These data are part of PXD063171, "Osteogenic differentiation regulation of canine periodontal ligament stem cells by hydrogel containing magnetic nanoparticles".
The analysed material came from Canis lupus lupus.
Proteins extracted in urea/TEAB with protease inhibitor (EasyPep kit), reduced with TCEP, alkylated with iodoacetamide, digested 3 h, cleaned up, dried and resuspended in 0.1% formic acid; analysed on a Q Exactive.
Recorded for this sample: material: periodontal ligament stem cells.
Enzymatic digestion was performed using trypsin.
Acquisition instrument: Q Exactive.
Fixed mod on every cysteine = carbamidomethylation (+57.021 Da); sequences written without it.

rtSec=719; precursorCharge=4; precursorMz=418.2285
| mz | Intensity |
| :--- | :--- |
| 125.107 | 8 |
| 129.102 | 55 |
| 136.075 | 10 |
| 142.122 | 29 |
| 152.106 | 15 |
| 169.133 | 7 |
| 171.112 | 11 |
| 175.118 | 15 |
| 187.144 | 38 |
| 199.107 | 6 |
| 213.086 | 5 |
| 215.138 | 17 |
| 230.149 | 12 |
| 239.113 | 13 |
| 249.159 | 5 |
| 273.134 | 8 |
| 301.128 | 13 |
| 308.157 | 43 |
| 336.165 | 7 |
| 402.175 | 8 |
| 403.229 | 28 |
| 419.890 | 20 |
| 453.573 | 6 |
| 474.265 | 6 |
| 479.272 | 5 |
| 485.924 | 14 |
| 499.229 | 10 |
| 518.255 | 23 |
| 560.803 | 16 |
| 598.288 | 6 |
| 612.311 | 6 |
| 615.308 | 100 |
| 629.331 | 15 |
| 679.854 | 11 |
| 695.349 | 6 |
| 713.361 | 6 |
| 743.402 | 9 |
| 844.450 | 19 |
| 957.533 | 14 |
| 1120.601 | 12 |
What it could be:
#1 LTPTHYLTKPDVER, 99%
Elemental formula: C75H120N20O23
Bond coverage: 11 of 13
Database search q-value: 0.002
From protein: Dolichyl-diphosphooligosaccharide--protein glycosyltransferase subunit 2 (RPN2, F1PCT7)
Protein positions: 23-36
Precursor neutral mass: 1668.885 Da
Annotation: 615.31 [y5]; 308.16 [y5++]; 187.14 [a2]; 403.23 [y3]; 518.26 [y4]; 419.89 [y10+++]; 844.45 [y7]; 215.14 [b2]; 560.80 [y9++]; 629.33 [y10++]; 175.12 [y1]; 957.53 [y8]; 485.92 [y12+++]; 239.11 [int. TH]; 301.13 [int. HY]; 1120.60 [y9]; 230.15 [int. TK]; 679.85 [y11++]; 171.11 [int. TP-CO]; 136.08 [imm. Y]; 499.23 [int. PTHY]; 743.40 [y6]; 273.13 [int. HY-CO]; 402.18 [int. THY]; 336.17 [int. PTH]; 695.35 [b6-H2O]; 713.36 [b6]; 453.57 [y11+++]; 612.31 [int. PTHYL]; 199.11 [int. TP]; 213.09 [int. PD]; 479.27 [y8++]